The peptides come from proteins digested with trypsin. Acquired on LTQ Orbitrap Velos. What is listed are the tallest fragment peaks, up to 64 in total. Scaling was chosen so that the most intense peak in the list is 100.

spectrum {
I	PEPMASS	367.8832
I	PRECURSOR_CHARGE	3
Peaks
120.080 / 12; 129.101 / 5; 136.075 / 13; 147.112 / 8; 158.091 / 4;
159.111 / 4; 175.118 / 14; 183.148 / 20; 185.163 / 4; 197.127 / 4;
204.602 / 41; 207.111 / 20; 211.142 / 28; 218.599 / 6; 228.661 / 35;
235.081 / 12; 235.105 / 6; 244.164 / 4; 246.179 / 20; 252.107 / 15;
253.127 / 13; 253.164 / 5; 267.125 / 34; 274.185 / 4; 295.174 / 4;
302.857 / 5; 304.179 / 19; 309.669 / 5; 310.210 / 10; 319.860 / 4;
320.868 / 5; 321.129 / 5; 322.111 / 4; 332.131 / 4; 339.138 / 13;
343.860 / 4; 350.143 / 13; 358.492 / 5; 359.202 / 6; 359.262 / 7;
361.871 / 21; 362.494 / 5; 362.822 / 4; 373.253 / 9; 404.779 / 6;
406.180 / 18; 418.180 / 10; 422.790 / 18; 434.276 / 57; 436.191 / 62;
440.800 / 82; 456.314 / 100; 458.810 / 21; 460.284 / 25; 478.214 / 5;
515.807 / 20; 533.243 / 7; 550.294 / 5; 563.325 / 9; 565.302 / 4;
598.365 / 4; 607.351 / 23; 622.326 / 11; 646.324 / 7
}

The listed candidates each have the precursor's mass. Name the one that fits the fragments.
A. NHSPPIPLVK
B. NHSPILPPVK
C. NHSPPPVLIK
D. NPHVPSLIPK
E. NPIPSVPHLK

Choice A, NHSPPIPLVK.

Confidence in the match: almost certain, 99%
Annotated peaks: 147.112 = y1; 246.179 = y2; 359.262 = y3; 456.314 = y4; 228.661 = y4^2; 252.107 = b2; 339.138 = b3; 436.191 = b4; 218.599 = b4^2; 533.243 = b5; 267.125 = b5^2; 646.324 = b6; 129.101 = y1-H2O; 235.081 = b2-NH3; 321.129 = b3-H2O; 322.111 = b3-NH3; 418.180 = b4-H2O; 310.210 = int PLV